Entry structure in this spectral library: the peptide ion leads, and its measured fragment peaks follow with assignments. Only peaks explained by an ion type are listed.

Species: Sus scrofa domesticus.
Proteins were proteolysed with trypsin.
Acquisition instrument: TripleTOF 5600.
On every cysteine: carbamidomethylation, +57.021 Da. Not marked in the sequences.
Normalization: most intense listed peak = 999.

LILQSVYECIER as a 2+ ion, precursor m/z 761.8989
136.074	14	imm. Y
199.179	191	a2
227.175	200	b2
242.151	82	LQ internal
293.111	23	YE internal
304.160	37	y2
315.168	23	QSV internal
340.263	47	b3
355.232	37	ILQ internal
417.243	33	y3
442.268	23	ILQS internal
453.141	28	YEC internal
468.320	41	b4
555.348	28	b5
577.270	88	y4
583.270	37	y9-H2O^2
592.281	52	y9^2
636.411	28	b6-H2O
654.416	20	b6
817.481	19	b7
869.381	572	y6
968.449	260	y7
1037.463	41	y8-H2O
1055.482	999	y8
1166.522	118	y9-NH3
1183.541	470	y9
1278.617	23	y10-H2O
1279.594	23	y10-NH3
1296.624	496	y10
Estimated confidence: firm

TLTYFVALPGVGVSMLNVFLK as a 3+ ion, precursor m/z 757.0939
120.081	42	imm. F
129.104	84	y1-H2O
136.076	68	imm. Y
147.114	34	y1
155.079	101	PG internal
171.112	34	VA internal
187.143	199	a2
215.137	101	b2
219.151	68	FV-CO internal
228.136	51	LN internal
237.120	85	TY-CO internal
247.145	84	FV internal
260.194	84	y2
265.119	84	TY internal
283.141	59	YF-CO internal
298.178	101	b3-H2O
311.138	65	YF internal
316.181	91	b3
327.202	51	LNV internal
394.175	76	TYF-H2O internal
407.260	169	y3
410.207	73	YFV internal
412.185	138	TYF internal
461.243	165	b4-H2O
479.259	68	b4
481.240	84	YFVA internal
497.267	51	PGVGVS internal
506.332	93	y4
511.253	42	TYFV internal
608.308	93	b5-H2O
620.371	245	y5
626.317	59	b5
680.887	304	y13^2
707.377	110	b6-H2O
725.387	59	b6
733.459	417	y6
751.414	42	p-NH3^3
778.406	272	b7-H2O
796.423	194	b7
864.492	275	y7
891.499	222	b8-H2O
909.509	155	b8
933.513	51	y8-H2O
951.530	999	y8
1050.589	149	y9
1063.584	59	b10
1089.606	25	y10-H2O
1107.620	583	y10
1206.704	68	y11
1219.679	56	b12
1263.725	128	y12
1342.752	25	y13-H2O
1360.768	364	y13
1473.824	17	y14
Estimated confidence: firm

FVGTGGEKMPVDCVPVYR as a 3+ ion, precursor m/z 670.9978
120.081	435	imm. F
175.119	53	y1
219.150	474	a2
247.146	219	b2
312.157	69	PVD internal
437.256	89	y3
534.300	852	y4
633.366	136	y5
793.404	436	y6
803.875	107	y14^2
907.434	89	b9
908.434	444	y7
1104.559	999	y9
1218.605	36	b12
1235.595	306	y10
1764.853	781	y16
Estimated confidence: firm